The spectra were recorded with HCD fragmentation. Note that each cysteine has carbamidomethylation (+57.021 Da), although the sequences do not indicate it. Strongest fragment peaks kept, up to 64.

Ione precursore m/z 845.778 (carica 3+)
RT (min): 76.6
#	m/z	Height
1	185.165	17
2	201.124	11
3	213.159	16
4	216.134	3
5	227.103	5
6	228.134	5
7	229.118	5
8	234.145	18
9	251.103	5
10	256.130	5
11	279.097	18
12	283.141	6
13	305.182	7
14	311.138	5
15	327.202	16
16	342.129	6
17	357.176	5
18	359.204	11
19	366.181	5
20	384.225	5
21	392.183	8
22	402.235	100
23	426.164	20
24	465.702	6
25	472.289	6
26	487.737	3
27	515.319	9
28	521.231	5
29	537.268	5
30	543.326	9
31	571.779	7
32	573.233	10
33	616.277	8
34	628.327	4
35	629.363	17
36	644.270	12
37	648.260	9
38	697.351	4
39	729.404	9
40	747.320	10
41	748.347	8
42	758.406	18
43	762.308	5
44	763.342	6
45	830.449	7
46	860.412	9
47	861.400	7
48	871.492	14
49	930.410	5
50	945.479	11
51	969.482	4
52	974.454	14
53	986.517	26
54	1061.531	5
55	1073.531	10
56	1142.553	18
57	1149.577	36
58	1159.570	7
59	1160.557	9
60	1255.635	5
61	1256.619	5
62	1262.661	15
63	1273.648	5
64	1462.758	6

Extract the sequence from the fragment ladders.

Precursor (3+) at m/z 845.778: neutral mass 2534.312 Da.

y ladder, starting at 19.018 for water plus a proton, read from the C-terminus:
y2 234.145: +215.127 = a mass that would fit K + S
y3 305.182: +71.037 = A
y4 402.235: +97.053 = P
y5 515.319: +113.084 = L/I
y6 629.363: +114.044 = N
y7 758.406: +129.043 = E
y8 871.492: +113.086 = L/I
y9 986.517: +115.025 = D
y10 1149.577: +163.060 = Y
y11 1262.661: +113.084 = L/I
Mass difference, last y ion to MH+: 1272.66 = a stretch of undetermined residues

b series, N-terminal end first, starting from the mass of a proton (1.007):
b2 213.159: +212.152 = a mass that would fit L/I + V
b3 327.202: +114.043 = N
b ion 697.351: +370.149 = a stretch of undetermined residues
b ion 860.412: +163.061 = Y
b ion 974.454: +114.042 = N
b ion 1073.531: +99.077 = V
b ion 1160.557: +87.026 = S
b ion 1273.648: +113.091 = L/I

Putting the steps together: (212.152 Da)N(370.149 Da)YNVSLLYDLENLPA(215.127 Da). This is not a full sequence. L stands for leucine or isoleucine, which have the same mass.

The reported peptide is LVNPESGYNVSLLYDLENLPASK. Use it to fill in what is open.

212.152 = LV (calculated 212.152)
370.149 = PESG (calculated 370.149)
215.127 = SK (calculated 215.127)
Whole peptide: calculated 2534.290 Da, measured 2534.312.

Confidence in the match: very high, 99%
Identified fragments:
185.165: a2
201.124: int(SL)
213.159: b2
216.134: y2-H2O
227.103: int(PE)
228.134: int(NL)
229.118: int(DL)
234.145: y2
251.103: int(YD-CO)
256.130: int(PAS)
279.097: int(YD)
305.182: y3
327.202: b3
357.176: int(LEN)
384.225: y4-H2O
392.183: int(LYD)
402.235: y4
515.319: y5
629.363: y6
648.260: int(PESGYN)
697.351: b7
758.406: y7
860.412: b8
871.492: y8
969.482: y9-NH3
974.454: b9
986.517: y9
1073.531: b10
1142.553: b11-H2O
1149.577: y10
1160.557: b11
1255.635: b12-H2O
1256.619: b12-NH3
1262.661: y11
1273.648: b12